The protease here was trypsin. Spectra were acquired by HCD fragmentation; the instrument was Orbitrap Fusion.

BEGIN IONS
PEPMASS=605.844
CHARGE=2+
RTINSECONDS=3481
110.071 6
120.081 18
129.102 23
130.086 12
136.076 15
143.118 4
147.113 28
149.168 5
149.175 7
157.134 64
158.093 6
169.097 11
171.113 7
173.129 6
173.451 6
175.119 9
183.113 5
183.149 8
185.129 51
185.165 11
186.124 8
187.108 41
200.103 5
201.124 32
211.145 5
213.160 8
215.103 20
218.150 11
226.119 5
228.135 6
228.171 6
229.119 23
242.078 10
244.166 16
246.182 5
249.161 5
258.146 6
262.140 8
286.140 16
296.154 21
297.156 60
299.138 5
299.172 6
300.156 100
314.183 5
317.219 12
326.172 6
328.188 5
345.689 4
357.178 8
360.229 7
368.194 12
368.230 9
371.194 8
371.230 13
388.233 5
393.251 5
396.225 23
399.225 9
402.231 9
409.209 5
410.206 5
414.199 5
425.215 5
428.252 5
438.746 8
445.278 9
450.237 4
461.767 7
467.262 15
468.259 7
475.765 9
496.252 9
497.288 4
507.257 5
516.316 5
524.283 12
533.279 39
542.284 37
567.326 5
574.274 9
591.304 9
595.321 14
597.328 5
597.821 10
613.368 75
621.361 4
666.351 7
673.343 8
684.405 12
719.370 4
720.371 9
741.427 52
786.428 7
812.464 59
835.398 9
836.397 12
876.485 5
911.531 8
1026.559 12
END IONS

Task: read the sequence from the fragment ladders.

Precursor m/z 605.844, charge 2+, neutral mass 1209.673 Da.

The y series is read from the C-terminus and starts from water plus a proton (19.018):
y1 147.113: +128.095 = K
y2 218.150: +71.037 = A
y3 317.219: +99.069 = V
y4 445.278: +128.059 = Q
y5 516.316: +71.038 = A
y6 613.368: +97.052 = P
y7 684.405: +71.037 = A
y8 741.427: +57.022 = G
y9 812.464: +71.037 = A
y10 911.531: +99.067 = V
y11 1026.559: +115.028 = D
Remaining mass between the last y ion and MH+: 184.12 = possibly A + L/I (order not shown)

b ladder (N-terminus first), start = proton (1.007):
b2 185.129: +184.122 = possibly A + L/I (order not shown)
b3 300.156: +115.027 = D
b4 399.225: +99.069 = V

Together the steps give <gap 184.122>DVAGAPAQVAK, with each open stretch written as its mass.

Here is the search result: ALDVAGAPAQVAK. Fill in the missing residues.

The gap of 184.122 is AL, calculated 184.121.
The peptide's calculated mass is 1209.672 Da.

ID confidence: firm, 99%
What each peak is: y1-H2O = 129.102, y1-NH3 = 130.086, internal-VA-CO = 143.118, y1 = 147.113, a2 = 157.134, internal-AP = 169.097, internal-VA = 171.113, b2 = 185.129, internal-DV-CO = 187.108, internal-AQ = 200.103, y2-NH3 = 201.124, internal-DV = 215.103, y2 = 218.150, internal-GAP = 226.119, internal-QV = 228.135, internal-LD = 229.119, internal-DVA = 286.140, internal-PAQ = 297.156, internal-AQV = 299.172, b3 = 300.156, y3 = 317.219, internal-LDV = 328.188, internal-APAQ = 368.194, a4 = 371.230, internal-PAQV = 396.225, b4 = 399.225, y4-NH3 = 428.252, y4 = 445.278, internal-PAQVA = 467.262, y5 = 516.316, parent-NH3++ = 597.328, y6 = 613.368, y7 = 684.405, y8 = 741.427, y9 = 812.464, y10 = 911.531, y11 = 1026.559